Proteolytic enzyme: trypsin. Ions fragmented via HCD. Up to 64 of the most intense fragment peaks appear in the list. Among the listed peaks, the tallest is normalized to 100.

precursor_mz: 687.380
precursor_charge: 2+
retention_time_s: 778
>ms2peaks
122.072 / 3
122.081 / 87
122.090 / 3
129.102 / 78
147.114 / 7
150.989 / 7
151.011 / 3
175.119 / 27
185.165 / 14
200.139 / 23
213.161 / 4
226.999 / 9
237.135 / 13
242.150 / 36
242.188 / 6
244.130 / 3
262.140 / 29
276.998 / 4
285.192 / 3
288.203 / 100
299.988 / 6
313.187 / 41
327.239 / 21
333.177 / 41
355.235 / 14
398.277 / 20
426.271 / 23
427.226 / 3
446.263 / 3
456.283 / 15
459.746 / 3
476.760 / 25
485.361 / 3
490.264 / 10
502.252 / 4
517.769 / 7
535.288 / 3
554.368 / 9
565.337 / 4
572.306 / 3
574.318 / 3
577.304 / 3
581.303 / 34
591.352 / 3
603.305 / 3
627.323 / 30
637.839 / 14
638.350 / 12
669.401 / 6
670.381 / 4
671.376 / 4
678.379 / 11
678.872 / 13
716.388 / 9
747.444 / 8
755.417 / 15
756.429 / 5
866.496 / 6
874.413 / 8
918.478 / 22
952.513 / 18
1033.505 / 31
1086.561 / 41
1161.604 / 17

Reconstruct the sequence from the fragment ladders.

Neutral mass 1372.745 Da (precursor m/z 687.380, 2+).

y ions, from the C-terminus, starting at water plus a proton (19.018):
y1 175.119: +156.101 = R
y2 288.203: +113.084 = L/I
y4 490.264: +202.061 = tentatively A + M, or D + S, order unknown
y5 627.323: +137.059 = H
y6 755.417: +128.094 = K
y7 918.478: +163.061 = Y
y8 1033.505: +115.027 = D
y9 1161.604: +128.099 = K
From: last y ion; to: whole peptide (MH+); difference: 212.15 = tentatively L/I + V, order unknown

b-ion series, N-terminus onward, starting at 1.007 (a proton):
b2 213.161: +212.154 = tentatively L/I + V, order unknown
b4 456.283: +243.122 = tentatively D + K, or R + S, order unknown
b6 747.444: +291.161 = tentatively K + Y, order unknown
b(n) 1086.561: +339.117 = residues left unassigned
From the last b ion to the whole peptide (MH+, less water): 269.18 = tentatively L/I + R, order unknown

Result: [212.154]KDYKH[202.061]LR, incomplete where a mass is shown. Mass does not tell L from I, so L stands for either.

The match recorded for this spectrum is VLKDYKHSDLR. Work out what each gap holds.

VL accounts for the 212.154 gap (calc. 212.152).
SD accounts for the 202.061 gap (calc. 202.059).
Its calculated mass is 1372.746 Da, and the precursor gives 1372.745.

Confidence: 0.99
Ions assigned:
175.12  y1
185.17  a2
213.16  b2
242.19  int(LK)
244.13  int(KD)
288.20  y2
456.28  b4
459.75  y7++
490.26  y4
535.29  int(KDYK)
572.31  y9-H2O++
581.30  y9++
627.32  y5
637.84  y10++
678.38  p-H2O++
678.87  p-NH3++
747.44  b6
755.42  y6
866.50  b7-H2O
918.48  y7
1033.51  y8
1086.56  b9
1161.60  y9